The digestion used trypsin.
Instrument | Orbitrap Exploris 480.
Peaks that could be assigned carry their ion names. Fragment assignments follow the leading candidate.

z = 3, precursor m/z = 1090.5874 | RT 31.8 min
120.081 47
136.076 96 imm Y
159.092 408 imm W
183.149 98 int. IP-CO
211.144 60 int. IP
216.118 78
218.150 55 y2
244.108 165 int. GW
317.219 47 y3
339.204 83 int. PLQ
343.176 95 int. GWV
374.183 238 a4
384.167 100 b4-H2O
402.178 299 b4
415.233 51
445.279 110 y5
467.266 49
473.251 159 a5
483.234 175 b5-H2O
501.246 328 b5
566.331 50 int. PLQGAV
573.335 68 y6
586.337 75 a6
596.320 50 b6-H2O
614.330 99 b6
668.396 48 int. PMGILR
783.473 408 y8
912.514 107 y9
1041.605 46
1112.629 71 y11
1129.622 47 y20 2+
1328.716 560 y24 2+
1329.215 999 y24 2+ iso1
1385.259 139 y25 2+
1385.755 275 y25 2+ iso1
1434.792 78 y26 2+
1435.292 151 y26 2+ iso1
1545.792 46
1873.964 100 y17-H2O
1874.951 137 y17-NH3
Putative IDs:
1. SAGWVIPMGILRPYLSWTESLEPLQGAVAK | 90%
Molecular formula: C152H237N37O41S
Theoretical neutral mass: 3268.7318 Da
Precursor mass error: +2.6 ppm
Explained intensity: 95%
Cleavages seen: 11 of 29
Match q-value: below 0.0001
Measured neutral mass: 3268.740 Da
Order not fixed by the main ion series: S1-W4, P7-I10, L11-E19, S20-L21, P23-L24, G26-A27, A29-K30